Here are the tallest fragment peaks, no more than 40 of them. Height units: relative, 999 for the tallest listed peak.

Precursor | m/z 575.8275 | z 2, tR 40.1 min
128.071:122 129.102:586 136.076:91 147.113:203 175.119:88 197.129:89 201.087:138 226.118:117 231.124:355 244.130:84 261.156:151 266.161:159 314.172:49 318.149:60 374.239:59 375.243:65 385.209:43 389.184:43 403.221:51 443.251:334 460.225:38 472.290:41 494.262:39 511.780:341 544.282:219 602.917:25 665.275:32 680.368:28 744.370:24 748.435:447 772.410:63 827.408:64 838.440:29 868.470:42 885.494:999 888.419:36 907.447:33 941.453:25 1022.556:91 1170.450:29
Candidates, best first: {"KHHYLRPSL": "almost certain"}
Elemental formula: C53H83N17O12 | Explained intensity: 48% | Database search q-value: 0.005 | From protein: X-ray repair cross-complementing protein 6 (XRCC6, P12956) | Organism: Homo sapiens | Observed mass: 1149.640 Da | Peptide ends: one end was not made by the enzyme | Order not shown by the fragments: Y4-L5, R6-L9
Peak identities:
| m/z | ion |
|---|---|
| 472.290 | y4 |
| 748.435 | y6 |
| 885.494 | y7 |
| 443.251 | y7++ |
| 1022.556 | y8 |
| 511.780 | y8++ |
| 266.161 | b2 |
| 403.221 | b3 |
| 868.470 | y7-NH3 |
| 385.209 | b3-H2O |
| 136.076 | immonium Y |

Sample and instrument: The sample is from Homo sapiens. Sample details: strain: MDA-MB-231; material: cell lysate; extract: RNA pull-down with biotinylated antisense probe, on-bead tryptic digest. Enzymatic digestion was performed using trypsin. For these measurements the instrument was Orbitrap Exploris 480 and fragmentation was done by HCD.